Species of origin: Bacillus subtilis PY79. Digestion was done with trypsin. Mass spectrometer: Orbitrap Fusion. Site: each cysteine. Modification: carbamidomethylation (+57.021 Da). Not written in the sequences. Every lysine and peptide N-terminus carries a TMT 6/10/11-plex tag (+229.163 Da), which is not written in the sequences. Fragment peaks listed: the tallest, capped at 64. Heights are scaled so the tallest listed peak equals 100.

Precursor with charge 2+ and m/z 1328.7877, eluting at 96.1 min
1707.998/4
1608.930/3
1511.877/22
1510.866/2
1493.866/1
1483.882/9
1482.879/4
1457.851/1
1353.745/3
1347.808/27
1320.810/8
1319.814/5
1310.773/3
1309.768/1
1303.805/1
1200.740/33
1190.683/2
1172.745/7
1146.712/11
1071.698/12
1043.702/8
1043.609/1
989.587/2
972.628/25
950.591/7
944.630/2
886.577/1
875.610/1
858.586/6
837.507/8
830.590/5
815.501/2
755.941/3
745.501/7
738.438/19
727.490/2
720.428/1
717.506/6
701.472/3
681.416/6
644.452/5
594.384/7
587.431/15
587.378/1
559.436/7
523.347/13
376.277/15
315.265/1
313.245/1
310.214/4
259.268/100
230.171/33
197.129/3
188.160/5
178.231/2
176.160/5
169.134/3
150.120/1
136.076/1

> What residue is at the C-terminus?
Lysine, written K.

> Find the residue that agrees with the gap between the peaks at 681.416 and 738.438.
The interval measures 57.022 and matches glycine (G), residue mass 57.021.

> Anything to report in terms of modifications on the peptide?
Nope.

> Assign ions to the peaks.
376.277 y1 +K | 523.347 y2 +F | 594.384 y3 +A | 681.416 y4 +S | 738.438 y5 +G | 837.507 y6 +V | 950.591 y7 +L | 1146.712 y9 +PV | 1309.768 y10 +Y | 587.431 b1 +K | 644.452 b2 +G | 745.501 b3 +T | 858.586 b4 +L | 972.628 b5 +N | 1071.698 b6 +V | 1200.740 b7 +E | 1347.808 b8 +F | 1510.866 b9 +Y | 755.941 b9^2 | 720.428 y5-18 | 727.490 b3-18 | 559.436 a1 | 717.506 a3 | 830.590 a4 | 944.630 a5 | 1043.702 a6 | 1172.745 a7 | 1319.814 a8 | 1482.879 a9 | 169.134 internal PV-28 | 197.129 internal PV | 310.214 internal PVL | 136.076 immonium Y | 230.171 tag ion | 1320.810 a8+i

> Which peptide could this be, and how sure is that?
KGTLNVEFYPVLVGSAFK 99%

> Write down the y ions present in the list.
y1, y2, y3, y4, y5, y6, y7, y9 and y10.

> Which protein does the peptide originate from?
Elongation factor G (fusA, P80868), residues 246 to 263.

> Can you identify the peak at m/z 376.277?
m/z 376.277 represents y1, namely the last residue (K), charge 1+.

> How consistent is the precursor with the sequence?
The m/z should be 1328.7877 in theory, so the error is 0.0 ppm.